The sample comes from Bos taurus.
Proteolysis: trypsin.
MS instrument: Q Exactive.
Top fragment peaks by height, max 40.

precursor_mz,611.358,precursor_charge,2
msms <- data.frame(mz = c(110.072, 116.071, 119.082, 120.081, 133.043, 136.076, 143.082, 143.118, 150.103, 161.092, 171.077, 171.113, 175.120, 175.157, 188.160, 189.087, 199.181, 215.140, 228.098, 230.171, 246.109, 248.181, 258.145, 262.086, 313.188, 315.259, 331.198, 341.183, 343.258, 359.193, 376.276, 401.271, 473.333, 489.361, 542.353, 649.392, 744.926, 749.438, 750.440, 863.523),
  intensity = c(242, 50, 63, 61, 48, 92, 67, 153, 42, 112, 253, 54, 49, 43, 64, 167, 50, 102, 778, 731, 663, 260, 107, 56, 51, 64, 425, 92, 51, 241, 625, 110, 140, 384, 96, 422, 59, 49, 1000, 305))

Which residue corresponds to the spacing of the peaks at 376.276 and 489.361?
Here the gap is 113.085, a match for leucine or isoleucine (L/I) with its residue mass of 113.084.

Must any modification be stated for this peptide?
Yes, namely carbamidomethylation on C7 and a TMT 6/10/11-plex tag on K9.

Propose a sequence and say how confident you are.
- TSGLITC[+57.0215]LK[+229.1629] (prob. 0.99)

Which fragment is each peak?
imm C(cam): 133.043
GL-CO internal: 143.118
a2: 161.092
b2-H2O: 171.077
GL internal: 171.113
b2: 189.087
IT internal: 215.140
b3-H2O: 228.098
tag ion: 230.171
b3: 246.109
SGL internal: 258.145
TC[+57.0215] internal: 262.086
a4: 331.198
b4-H2O: 341.183
b4: 359.193
y1: 376.276
y2: 489.361
y3: 649.392
y4: 750.440
y5: 863.523

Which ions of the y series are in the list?
y1, y2, y3, y4 and y5.

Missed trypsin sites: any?
No site was missed.